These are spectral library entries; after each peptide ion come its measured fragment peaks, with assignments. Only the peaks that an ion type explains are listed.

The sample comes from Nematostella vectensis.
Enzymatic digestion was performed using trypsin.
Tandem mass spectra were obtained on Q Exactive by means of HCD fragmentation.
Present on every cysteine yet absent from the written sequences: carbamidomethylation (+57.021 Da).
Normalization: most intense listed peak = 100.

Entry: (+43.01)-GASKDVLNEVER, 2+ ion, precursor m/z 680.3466
973.493,100 "y8"
759.399,59 "y6"
175.119,49 "y1"
858.467,46 "y7"
216.134,45 "int. SK"
671.834,36 "p-NH3++"
646.316,36 "y5"
172.072,30 "b2"
594.814,28 "y10++"
551.300,22 "y9++"
1101.591,16 "y9"
671.340,16 "p-H2O++"
502.222,15 "b5"
403.225,13 "y3"
198.122,13 "int. SK-H2O"
259.101,12 "b3"
304.159,11 "y2"
231.108,10 "a3"
101.034,5 "b1"
369.187,4 "b4-H2O"
532.268,4 "y4"
158.091,4 "y1-NH3"
1188.605,4 "y10"
485.194,4 "b5-NH3"
630.324,4 "y11++"
244.128,4 "int. KD"
601.286,4 "b6"
331.159,3 "int. SKD"
484.210,3 "b5-H2O"
215.103,2 "int. DV"
584.257,2 "b6-NH3"
Probability correct: 90%

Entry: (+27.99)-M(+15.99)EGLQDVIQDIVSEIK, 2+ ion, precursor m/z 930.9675
362.101,100 "b3"
1044.596,33 "y9"
476.272,32 "y4"
475.185,30 "b4"
1258.689,22 "y11"
718.266,18 "b6"
344.090,16 "b3-H2O"
1143.658,13 "y10"
1241.658,13 "y11-NH3"
817.341,13 "b7"
575.338,12 "y5"
305.080,11 "b2"
176.037,11 "b1"
260.197,11 "y2"
1386.754,10 "y12"
700.261,10 "b6-H2O"
129.103,10 "y1-H2O"
803.449,9 "y7"
147.113,6 "y1"
357.176,6 "int. LQD"
1369.727,5 "y12-NH3"
603.241,5 "b5"
242.150,4 "int. LQ"
130.086,4 "y1-NH3"
241.080,4 "b2-CH4SO"
457.173,4 "b4-H2O"
456.245,3 "int. LQDV"
914.477,3 "y8-NH3"
688.420,3 "y6"
244.093,3 "int. QD"
922.445,3 "p-NH3++"
799.324,3 "b7-H2O"
217.081,3 "int. SE"
585.238,3 "b5-H2O"
334.105,3 "a3"
447.193,2 "a4"
Probability correct: 90%